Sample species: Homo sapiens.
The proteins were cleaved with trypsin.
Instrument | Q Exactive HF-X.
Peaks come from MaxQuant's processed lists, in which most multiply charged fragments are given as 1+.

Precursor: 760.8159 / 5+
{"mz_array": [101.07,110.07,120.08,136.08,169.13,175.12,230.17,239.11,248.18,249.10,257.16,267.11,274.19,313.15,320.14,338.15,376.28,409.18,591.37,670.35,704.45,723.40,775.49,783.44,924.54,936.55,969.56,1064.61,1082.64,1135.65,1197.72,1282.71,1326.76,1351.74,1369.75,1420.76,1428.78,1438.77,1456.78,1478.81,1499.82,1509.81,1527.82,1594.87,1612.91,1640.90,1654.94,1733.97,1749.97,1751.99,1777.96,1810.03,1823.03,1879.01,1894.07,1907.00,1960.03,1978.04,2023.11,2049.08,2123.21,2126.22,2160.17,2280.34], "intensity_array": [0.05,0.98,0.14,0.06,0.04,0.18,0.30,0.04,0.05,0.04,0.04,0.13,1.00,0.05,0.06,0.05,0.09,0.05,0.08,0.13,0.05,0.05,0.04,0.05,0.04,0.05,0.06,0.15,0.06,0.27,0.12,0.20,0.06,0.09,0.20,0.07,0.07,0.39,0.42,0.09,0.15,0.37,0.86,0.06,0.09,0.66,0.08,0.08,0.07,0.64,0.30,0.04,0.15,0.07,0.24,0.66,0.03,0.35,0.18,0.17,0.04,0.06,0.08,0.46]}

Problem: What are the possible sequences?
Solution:
1. [TMT6plex]-ERPQPVQAFSSALHEAAPSQLEGK[TMT6plex]LPSPDVR (confidence 0.98)

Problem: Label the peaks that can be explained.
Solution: 101.07 (Q immonium), 110.07 (H immonium), 120.08 (F immonium), 175.12 (y1), 230.17 (intact tag), 239.11 (int. HE-CO), 249.10 (int. HE-H2O), 257.16 (y2-NH3), 267.11 (int. HE), 274.19 (y2), 313.15 (int. PSQ), 320.14 (int. HEA-H2O), 338.15 (int. HEA), 409.18 (int. HEAA), 670.35 (y6), 723.40 (b4-NH3), 783.44 (y7), 936.55 (b6), 1064.61 (b7), 1135.65 (b8), 1197.72 (y9), 1282.71 (b9), 1326.76 (y10), 1351.74 (b10-H2O), 1369.75 (b10), 1428.78 (a11), 1438.77 (b11-H2O), 1456.78 (b11), 1499.82 (a12), 1509.81 (b12-H2O), 1527.82 (b12), 1594.87 (y28++), 1612.91 (a13), 1640.90 (b13), 1654.94 (y13), 1733.97 (y14-H2O), 1749.97 (a14), 1751.99 (y14), 1777.96 (b14), 1823.03 (y15), 1879.01 (a15), 1894.07 (y16), 1907.00 (b15), 1960.03 (b16-H2O), 1978.04 (b16), 2023.11 (y17), 2049.08 (b17), 2160.17 (y18)

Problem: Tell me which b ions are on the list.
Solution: b6, b7, b8, b9, b10, b11, b12, b13, b14, b15, b16 and b17.

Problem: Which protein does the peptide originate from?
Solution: Uncharacterized protein C1orf198 (C1orf198, Q9H425), residues 263 to 293.

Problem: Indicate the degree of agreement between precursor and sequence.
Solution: Compared with the calculated m/z (760.8157), the error amounts to +0.2 ppm.